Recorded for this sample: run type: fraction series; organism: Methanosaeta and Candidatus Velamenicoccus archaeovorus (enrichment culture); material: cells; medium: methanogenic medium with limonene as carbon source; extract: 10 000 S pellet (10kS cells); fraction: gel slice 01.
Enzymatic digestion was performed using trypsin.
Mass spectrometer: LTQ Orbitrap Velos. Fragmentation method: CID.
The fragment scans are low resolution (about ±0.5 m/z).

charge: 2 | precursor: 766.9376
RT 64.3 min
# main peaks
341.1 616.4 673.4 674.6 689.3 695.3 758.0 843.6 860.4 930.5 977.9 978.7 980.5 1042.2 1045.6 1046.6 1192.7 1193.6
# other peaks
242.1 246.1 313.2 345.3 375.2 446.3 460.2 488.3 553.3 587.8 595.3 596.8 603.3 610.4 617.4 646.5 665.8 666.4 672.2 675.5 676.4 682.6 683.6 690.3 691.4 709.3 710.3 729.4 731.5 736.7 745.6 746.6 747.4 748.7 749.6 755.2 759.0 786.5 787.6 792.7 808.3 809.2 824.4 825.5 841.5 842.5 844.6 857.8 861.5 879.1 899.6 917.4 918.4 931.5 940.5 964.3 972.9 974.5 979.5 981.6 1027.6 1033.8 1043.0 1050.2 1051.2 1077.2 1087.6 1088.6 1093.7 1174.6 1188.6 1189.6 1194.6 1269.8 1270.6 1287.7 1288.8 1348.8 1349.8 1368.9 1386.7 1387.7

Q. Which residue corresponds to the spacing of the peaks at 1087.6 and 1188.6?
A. The match is threonine (T): gap 101.0, residue mass 101.0.

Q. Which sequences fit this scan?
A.
* AIGVFDSGIGGLTVVK (prob. 99%)

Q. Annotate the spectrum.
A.
1192.7	y12+
673.4	y7+
1193.6	y12+ isotope
1045.6	y11+
674.6	y7+ isotope
930.5	y10+
843.6	y9+
860.4	b9+
758.0	precursor-H2O++
1046.6	y11+ isotope
616.4	y6+
341.1	b4+
313.2	a4+
786.5	y8+
931.5	y10+ isotope
446.3	y4+
1386.7	b15+
603.3	b6+
842.5	b9-H2O+
917.4	b10+
1087.6	b12+
861.5	b9+ isotope
690.3	b7+
844.6	y9+ isotope
1349.8	y14+ isotope
1348.8	y14+
1287.7	b14+
747.4	b8+
1387.7	b15+ isotope
1088.6	b12+ isotope
617.4	y6+ isotope
918.4	b10+ isotope
488.3	b5+
646.5	y13++
596.8	y12++
246.1	y2+
731.5	y15++
1269.8	b14-H2O+
460.2	a5+
691.4	b7+ isotope
345.3	y3+
1188.6	b13+
242.1	b3+
1174.6	y12-H2O+
1027.6	y11-H2O+
787.6	y8+ isotope
974.5	b11+
1288.8	b14+ isotope
1189.6	b13+ isotope

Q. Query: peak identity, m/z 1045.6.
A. m/z 1045.6 is identified as y11+, representing the last 11 residues (DSGIGGLTVVK), charge 1+.

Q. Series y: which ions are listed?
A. y2, y3, y4, y6, y7, y8, y9, y10, y11, y12, y13, y14 and y15.

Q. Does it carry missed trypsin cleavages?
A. No, none.

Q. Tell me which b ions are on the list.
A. b3, b4, b5, b6, b7, b8, b9, b10, b11, b12, b13, b14 and b15.